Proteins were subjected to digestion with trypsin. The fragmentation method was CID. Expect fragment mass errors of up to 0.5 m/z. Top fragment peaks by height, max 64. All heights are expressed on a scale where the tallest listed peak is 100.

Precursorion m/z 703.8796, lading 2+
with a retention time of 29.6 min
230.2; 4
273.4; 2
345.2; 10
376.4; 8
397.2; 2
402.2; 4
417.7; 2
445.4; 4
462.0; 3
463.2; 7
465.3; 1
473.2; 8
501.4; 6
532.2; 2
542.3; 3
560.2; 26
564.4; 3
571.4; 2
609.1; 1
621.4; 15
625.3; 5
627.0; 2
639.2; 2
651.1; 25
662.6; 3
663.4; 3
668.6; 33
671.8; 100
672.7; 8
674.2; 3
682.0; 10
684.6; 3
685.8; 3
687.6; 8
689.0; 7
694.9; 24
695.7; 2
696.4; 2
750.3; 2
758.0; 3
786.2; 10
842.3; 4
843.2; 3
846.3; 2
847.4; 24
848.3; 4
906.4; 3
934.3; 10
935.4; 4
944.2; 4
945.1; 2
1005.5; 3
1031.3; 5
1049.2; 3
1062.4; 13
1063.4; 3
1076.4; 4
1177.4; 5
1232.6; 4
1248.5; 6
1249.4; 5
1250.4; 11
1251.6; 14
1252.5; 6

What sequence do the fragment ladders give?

The precursor is at m/z 703.8796, its charge is 2+, and its neutral mass is 1405.745 Da.

For the y series, read from the C-terminus and start from water plus a proton (19.018):
y1 376.4: +357.4 = K(+229.16)
y2 463.2: +86.8 = S
y3 564.4: +101.2 = T
y4 621.4: +57.0 = G
y6 847.4: +226.0 = a gap (could be E + P, or L/I + L/I, in either order)
y7 934.3: +86.9 = S
y8 1005.5: +71.2 = A
y9 1062.4: +56.9 = G
Last y -> MH+ (whole peptide): 344.4 = D with the terminal +229.16

b ladder, read from the N-terminal end, beginning with a proton (1.007):
b1 345.2: +344.2 = D with the terminal +229.16
b2 402.2: +57.0 = G
b3 473.2: +71.0 = A
b4 560.2: +87.0 = S
b6 786.2: +226.0 = a gap (could be E + P, or L/I + L/I, in either order)
b? 1031.3: +245.1 = a gap (could be M + N, in either order)
Subtract the last b ion from the whole peptide (MH+, less water): 357.4 = K(+229.16)

The steps fix [TMT6plex]-DGAS<gap 226.0>GTSK[TMT6plex], where a mass stands for residues that they leave open.

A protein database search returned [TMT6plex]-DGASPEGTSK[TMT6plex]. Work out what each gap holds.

PE accounts for the 226.0 gap (calc. 226.095).
Its calculated mass is 1405.745 Da, and the precursor gives 1405.745.

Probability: 99%
Fragment annotation: 345.2 = b1, 376.4 = y1, 402.2 = b2, 463.2 = y2, 473.2 = b3, 542.3 = b4-H2O, 560.2 = b4, 564.4 = y3, 621.4 = y4, 694.9 = precursor-H2O^2, 786.2 = b6, 847.4 = y6, 848.3 = y6 M+1, 934.3 = y7, 935.4 = y7 M+1, 1005.5 = y8, 1031.3 = b9, 1062.4 = y9, 1063.4 = y9 M+1